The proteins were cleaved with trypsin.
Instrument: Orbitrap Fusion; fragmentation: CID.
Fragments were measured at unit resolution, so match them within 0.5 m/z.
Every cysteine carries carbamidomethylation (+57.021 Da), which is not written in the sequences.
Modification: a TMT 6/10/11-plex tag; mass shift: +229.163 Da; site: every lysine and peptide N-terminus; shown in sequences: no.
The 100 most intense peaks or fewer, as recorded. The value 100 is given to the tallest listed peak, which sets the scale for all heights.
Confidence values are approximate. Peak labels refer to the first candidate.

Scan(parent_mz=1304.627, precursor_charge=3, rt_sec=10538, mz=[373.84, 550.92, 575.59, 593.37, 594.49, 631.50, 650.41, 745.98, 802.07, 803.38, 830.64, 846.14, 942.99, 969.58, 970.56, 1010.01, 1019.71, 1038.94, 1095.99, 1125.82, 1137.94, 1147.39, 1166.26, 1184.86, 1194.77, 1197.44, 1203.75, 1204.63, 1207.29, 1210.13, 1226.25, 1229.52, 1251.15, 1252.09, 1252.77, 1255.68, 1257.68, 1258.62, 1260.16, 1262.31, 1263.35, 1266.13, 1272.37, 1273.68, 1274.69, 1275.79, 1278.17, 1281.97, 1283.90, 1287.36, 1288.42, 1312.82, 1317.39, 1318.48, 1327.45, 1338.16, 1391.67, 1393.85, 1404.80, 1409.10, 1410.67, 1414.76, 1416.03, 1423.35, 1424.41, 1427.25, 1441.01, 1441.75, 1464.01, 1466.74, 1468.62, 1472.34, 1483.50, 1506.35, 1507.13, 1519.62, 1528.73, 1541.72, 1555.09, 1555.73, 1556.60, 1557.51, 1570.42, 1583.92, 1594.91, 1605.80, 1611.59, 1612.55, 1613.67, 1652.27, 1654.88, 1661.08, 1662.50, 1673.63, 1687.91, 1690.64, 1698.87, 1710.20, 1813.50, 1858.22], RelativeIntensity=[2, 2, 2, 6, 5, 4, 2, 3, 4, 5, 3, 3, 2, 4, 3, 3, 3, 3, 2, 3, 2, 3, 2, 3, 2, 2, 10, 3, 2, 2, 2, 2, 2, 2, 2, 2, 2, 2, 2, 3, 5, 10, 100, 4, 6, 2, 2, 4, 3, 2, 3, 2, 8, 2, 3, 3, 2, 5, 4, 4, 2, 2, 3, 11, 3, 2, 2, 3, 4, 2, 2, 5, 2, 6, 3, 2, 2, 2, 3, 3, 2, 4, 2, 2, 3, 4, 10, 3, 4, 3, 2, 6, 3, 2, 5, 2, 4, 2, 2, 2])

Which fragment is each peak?
y3+ +KVR (631.50); y20++ (1203.75); y24++ (1423.35); y26++ +PS[+79.9663] (1555.09); y27++ +L (1611.59); b3+ +YTV (593.37); b5+ +PL (803.38); b7-H3PO4+ (969.58); precursor-H3PO4+++ (1272.37)

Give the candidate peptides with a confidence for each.
YTVPLPS[+79.9663]PVQDSENLSGESGSFYEGTDDKVR
Estimated confidence: 0.95
Competing matches: none found